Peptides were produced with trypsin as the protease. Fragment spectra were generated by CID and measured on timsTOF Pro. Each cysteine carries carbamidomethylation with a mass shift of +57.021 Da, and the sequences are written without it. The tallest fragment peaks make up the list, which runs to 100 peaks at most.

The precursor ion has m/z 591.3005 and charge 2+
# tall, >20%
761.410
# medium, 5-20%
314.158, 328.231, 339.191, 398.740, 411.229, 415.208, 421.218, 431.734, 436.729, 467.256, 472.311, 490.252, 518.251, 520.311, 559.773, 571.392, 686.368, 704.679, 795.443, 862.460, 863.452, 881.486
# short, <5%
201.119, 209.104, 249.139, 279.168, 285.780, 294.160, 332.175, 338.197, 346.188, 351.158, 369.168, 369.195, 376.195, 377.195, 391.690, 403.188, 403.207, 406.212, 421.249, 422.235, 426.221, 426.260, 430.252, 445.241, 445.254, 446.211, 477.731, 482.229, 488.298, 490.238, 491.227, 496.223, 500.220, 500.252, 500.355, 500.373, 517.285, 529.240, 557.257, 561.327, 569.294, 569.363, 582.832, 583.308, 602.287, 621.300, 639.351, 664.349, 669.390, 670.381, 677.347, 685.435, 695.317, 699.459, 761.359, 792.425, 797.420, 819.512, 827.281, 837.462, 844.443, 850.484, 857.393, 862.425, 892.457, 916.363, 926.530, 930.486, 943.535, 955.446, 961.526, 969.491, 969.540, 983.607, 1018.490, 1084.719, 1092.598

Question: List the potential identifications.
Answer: GYVTPFSWPK (near certain, 99%)

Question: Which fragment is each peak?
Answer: 403.207 [b4-H2O], 421.218 [b4], 430.252 [y3], 431.734 [y7^2], 445.254 [VTPF internal], 500.252 [b5-H2O], 517.285 [y4], 518.251 [PFSW internal], 664.349 [y5], 761.410 [y6], 844.443 [y7-H2O], 862.460 [y7], 961.526 [y8]

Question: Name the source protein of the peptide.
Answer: Probable methyltransferase PMT2 (At1g26850, B9DFI7), residues 136 to 145.

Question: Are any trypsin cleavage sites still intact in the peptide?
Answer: No site was missed.

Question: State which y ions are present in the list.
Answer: y3, y4, y5, y6, y7 and y8.

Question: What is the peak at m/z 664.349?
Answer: The peak at m/z 664.349 is the ion y5, which here means the last 5 residues (FSWPK), charge 1+.